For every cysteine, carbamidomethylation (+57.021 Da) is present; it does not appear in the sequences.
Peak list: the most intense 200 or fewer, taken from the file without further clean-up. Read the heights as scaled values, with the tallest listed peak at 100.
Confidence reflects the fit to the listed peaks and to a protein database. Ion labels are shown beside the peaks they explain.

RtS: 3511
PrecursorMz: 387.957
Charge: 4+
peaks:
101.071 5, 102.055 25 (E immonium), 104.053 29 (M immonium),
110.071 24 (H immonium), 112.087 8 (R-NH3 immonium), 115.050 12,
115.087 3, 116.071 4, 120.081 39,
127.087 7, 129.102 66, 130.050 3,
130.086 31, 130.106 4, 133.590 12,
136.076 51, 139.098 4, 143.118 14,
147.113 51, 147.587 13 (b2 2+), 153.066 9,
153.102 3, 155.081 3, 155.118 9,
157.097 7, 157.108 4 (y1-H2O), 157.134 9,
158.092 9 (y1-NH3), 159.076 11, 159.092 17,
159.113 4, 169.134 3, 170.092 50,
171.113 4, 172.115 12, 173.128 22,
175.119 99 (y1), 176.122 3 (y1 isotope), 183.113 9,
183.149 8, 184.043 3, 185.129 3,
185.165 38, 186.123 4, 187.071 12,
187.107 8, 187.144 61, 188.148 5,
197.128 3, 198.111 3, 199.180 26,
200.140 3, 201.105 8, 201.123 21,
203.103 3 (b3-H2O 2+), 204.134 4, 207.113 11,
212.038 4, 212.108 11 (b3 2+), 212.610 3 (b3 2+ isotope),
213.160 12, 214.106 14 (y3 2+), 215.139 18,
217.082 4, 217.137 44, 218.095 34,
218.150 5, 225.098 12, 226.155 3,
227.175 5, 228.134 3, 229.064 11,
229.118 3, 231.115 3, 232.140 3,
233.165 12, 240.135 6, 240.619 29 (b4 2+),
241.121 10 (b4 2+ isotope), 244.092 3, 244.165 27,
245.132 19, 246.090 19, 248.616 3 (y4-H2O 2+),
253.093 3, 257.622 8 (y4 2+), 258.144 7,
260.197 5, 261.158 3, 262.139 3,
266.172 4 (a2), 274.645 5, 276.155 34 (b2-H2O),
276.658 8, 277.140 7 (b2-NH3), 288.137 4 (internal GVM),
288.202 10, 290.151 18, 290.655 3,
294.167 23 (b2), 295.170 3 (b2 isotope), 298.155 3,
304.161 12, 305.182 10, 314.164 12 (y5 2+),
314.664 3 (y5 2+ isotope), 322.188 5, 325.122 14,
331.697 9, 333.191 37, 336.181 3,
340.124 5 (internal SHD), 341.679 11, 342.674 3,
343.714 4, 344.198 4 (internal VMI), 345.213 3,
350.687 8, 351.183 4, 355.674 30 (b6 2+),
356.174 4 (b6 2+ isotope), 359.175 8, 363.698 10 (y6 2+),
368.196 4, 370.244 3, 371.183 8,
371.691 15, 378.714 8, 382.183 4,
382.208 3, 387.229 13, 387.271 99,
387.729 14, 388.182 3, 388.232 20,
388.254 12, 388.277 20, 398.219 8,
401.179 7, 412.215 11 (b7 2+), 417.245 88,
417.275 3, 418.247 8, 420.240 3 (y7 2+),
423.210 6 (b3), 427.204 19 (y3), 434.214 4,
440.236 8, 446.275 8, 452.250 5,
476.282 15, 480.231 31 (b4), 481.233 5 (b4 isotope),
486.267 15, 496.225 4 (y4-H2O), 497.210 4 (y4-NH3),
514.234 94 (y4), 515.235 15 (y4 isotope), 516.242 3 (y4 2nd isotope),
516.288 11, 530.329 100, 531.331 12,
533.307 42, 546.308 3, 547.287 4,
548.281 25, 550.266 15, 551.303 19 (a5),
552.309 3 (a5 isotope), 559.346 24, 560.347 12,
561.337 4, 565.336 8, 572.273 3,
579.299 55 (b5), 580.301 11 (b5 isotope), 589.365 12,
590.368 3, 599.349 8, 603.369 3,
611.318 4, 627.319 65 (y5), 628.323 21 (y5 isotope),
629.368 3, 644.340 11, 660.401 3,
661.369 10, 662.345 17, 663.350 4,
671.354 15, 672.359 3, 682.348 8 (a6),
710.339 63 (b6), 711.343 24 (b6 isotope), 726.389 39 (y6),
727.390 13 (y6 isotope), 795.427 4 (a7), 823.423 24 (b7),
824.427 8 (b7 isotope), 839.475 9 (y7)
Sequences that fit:
* RHEGVMIVISHDR (high, 99%)
Modifications: none
Formula: C65H109N23O19S
Measured neutral mass: 1547.799 Da
Order not shown by the fragments: R1-H2, H11-D12

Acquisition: Recorded for this sample: organism: microbial mat metagenome (Epsilon- and Gammaproteobacteria); material: filamentous microbial biofilm; setting: shallow-water marine gas vent, about 3 m depth; extract: total protein, Laemmli buffer and urea, in-gel trypsin digest; method: label-free nanoLC-MS/MS, C18, Q Exactive HF, data-dependent acquisition. The proteins were cleaved with trypsin.